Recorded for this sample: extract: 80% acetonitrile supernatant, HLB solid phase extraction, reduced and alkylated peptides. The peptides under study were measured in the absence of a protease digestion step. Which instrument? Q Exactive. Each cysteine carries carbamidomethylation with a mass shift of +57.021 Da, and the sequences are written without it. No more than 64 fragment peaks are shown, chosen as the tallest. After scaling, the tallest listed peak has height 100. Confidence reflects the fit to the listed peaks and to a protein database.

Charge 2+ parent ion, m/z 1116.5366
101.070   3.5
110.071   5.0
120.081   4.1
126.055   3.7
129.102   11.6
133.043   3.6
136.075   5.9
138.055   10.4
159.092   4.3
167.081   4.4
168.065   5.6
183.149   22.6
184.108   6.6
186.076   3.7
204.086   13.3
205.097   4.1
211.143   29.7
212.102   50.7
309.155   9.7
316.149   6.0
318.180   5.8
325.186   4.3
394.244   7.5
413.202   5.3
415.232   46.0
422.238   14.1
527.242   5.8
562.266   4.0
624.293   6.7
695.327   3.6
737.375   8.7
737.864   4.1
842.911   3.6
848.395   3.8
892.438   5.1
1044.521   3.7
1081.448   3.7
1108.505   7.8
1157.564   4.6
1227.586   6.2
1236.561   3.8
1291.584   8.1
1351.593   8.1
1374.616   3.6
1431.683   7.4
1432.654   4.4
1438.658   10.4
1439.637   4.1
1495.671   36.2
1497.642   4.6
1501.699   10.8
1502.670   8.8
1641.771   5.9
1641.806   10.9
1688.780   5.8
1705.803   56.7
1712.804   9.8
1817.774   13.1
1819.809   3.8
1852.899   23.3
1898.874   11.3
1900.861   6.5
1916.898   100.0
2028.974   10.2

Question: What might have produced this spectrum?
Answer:
#1 SDIPNPIGSENSEKTTM(ox)PLW - 90%

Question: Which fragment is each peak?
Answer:
m/z 159.092: immonium W
m/z 183.149: internal IP-CO
m/z 184.108: internal PN-CO
m/z 205.097: y1
m/z 211.143: internal IP
m/z 212.102: internal PN
m/z 309.155: internal PNP
m/z 316.149: b3
m/z 318.180: y2
m/z 325.186: internal IPN
m/z 413.202: b4
m/z 415.232: y3
m/z 422.238: internal IPNP
m/z 527.242: b5
m/z 562.266: y4
m/z 624.293: b6
m/z 737.375: b7
m/z 1438.658: y12
m/z 1495.671: y13
m/z 1641.806: y15-CH4SO
m/z 1688.780: y15-NH3
m/z 1705.803: y15
m/z 1852.899: y17-CH4SO
m/z 1898.874: y17-H2O
m/z 1916.898: y17

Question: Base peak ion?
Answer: mz=1916.898; ion=y17; description=the last 17 residues (PNPIGSENSEKTTMPLW), charge 1+